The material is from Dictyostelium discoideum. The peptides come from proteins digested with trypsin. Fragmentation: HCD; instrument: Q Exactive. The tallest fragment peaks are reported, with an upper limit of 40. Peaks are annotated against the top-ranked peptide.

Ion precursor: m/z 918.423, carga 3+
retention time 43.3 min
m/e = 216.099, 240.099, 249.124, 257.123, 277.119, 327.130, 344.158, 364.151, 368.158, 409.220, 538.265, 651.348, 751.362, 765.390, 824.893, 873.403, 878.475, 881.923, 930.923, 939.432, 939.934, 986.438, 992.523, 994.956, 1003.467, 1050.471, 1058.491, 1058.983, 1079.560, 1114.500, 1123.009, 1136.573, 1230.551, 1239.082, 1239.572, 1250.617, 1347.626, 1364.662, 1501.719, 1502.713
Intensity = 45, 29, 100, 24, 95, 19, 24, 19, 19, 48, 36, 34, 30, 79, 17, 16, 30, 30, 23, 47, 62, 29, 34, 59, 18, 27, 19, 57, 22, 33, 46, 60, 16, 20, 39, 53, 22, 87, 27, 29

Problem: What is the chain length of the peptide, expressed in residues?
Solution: A total of 23 residues.

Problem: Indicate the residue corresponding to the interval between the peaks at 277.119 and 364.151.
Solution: The match is serine (S): gap 87.032, residue mass 87.032.

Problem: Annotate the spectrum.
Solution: y3 at 409.220; y4 at 538.265; y5 at 651.348; y6 at 765.390; y7 at 878.475; y8 at 992.523; y9 at 1079.560; y10 at 1136.573; y11 at 1250.617; y12 at 1364.662; y13 at 1501.719; y13++ at 751.362; y14++ at 824.893; y15++ at 881.923; y16++ at 939.432; y17++ at 1003.467; b2 at 277.119; b3 at 364.151; y12-NH3 at 1347.626; y15-NH3++ at 873.403; y16-NH3++ at 930.923; y17-NH3++ at 994.956; y18-H2O++ at 1058.491; y18-NH3++ at 1058.983; y19-NH3++ at 1123.009; y21-NH3++ at 1230.551; a2 at 249.124; internal SQ at 216.099; internal QQ at 257.123; internal SQQ at 344.158; y16++ isotope at 939.934; y13 isotope at 1502.713

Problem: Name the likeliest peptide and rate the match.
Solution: FESQQQQN(+0.98)NFHNNGSNINLESFR (prob. 0.85); else FESQQQQNN(+0.98)FHNNGSNINLESFR (prob. 0.10)
These differ only in where the modification sits.

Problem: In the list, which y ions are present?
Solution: y3, y4, y5, y6, y7, y8, y9, y10, y11, y12, y13, y14, y15, y16 and y17.

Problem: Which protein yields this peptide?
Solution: PH domain-containing protein DDB_G0275795 (DDB_G0275795, Q1ZXL0), residues 460 to 482.

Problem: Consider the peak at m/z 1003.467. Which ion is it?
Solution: That peak, m/z 1003.467, is y17++: the last 17 residues (QNNFHNNGSNINLESFR), charge 2+.